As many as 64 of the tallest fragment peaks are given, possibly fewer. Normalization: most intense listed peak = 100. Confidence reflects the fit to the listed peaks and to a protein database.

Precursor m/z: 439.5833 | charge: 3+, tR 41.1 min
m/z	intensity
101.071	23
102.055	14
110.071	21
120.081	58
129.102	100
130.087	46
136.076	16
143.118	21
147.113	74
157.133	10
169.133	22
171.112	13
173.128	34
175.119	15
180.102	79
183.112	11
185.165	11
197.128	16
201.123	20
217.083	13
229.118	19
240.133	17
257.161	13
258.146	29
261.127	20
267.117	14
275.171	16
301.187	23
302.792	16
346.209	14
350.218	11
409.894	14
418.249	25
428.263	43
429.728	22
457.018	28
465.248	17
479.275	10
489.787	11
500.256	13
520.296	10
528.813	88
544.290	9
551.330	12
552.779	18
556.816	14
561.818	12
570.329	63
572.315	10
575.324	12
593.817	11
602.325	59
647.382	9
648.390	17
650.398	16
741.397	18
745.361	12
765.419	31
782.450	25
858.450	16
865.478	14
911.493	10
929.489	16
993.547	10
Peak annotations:
147.113	y1 +K
275.171	y2 +Q
346.209	y3 +A
479.275	y8^2
528.813	y9^2 +V
602.325	y10^2 +M(+15.99)
261.127	b2 +IM(+15.99)
858.450	b7
429.728	b7^2
129.102	y1-H2O
130.087	y1-NH3
257.161	y2-H2O
258.146	y2-NH3
520.296	y9-NH3^2
570.329	y10-CH4SO^2
593.817	y10-NH3^2
197.128	b2-CH4SO
418.249	parent-CH4SO^3
101.071	imm Q
Possible sequences:
1) IM(+15.99)VDRINLAQK - firm
Modifications: oxidation on M2
Calculated monoisotopic mass: 1315.7282 Da
Share of listed intensity explained: 44%
Backbone bonds with an ion: 7 of 10
Source protein: Plectin (Plec, Q9QXS1)
Residues: 4488-4498
Species: Mus musculus
Order taken from the database: D4-N7

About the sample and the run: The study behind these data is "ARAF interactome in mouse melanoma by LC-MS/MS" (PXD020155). organism=Mus musculus. Digestion protease: trypsin. The mass spectrometer used was Q Exactive HF-X, with HCD as the fragmentation method.